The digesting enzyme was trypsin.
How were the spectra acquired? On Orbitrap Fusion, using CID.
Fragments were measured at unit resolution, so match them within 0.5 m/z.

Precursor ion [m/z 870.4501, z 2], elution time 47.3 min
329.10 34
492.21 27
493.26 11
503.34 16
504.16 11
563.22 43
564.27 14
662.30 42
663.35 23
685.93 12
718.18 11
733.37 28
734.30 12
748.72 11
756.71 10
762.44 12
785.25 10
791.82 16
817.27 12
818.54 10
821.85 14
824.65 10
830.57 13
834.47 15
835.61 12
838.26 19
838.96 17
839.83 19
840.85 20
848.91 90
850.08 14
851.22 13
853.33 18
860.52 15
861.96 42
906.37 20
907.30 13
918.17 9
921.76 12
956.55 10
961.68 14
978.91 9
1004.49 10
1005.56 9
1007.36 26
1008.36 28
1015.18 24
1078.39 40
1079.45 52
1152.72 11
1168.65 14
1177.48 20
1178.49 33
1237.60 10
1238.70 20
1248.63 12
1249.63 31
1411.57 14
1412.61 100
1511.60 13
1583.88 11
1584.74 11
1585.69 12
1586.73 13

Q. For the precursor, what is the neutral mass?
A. 1738.886 Da. Working: subtract the proton mass 1.00728 from the m/z, then multiply by 2.

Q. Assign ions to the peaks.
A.
m/z 718.18: y6
m/z 906.37: y8 +ST
m/z 1007.36: y9 +T
m/z 1078.39: y10 +A
m/z 1177.48: y11 +V
m/z 1248.63: y12 +A
m/z 1411.57: y13 +Y
m/z 329.10: b1 +(+229.16)-V
m/z 492.21: b2 +Y
m/z 563.22: b3 +A
m/z 662.30: b4 +V
m/z 733.37: b5 +A
m/z 834.47: b6 +T
m/z 1237.60: b10
m/z 1004.49: b8-H2O
m/z 493.26: b2+i
m/z 564.27: b3+i
m/z 663.35: b4+i
m/z 734.30: b5+i
m/z 907.30: y8+i

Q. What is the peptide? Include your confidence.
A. {"(+229.16)-VYAVATSTNTPC(+57.02)AR": 0.99}

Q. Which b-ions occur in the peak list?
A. b1, b2, b3, b4, b5, b6 and b10.

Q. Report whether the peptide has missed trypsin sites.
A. No missed cleavages.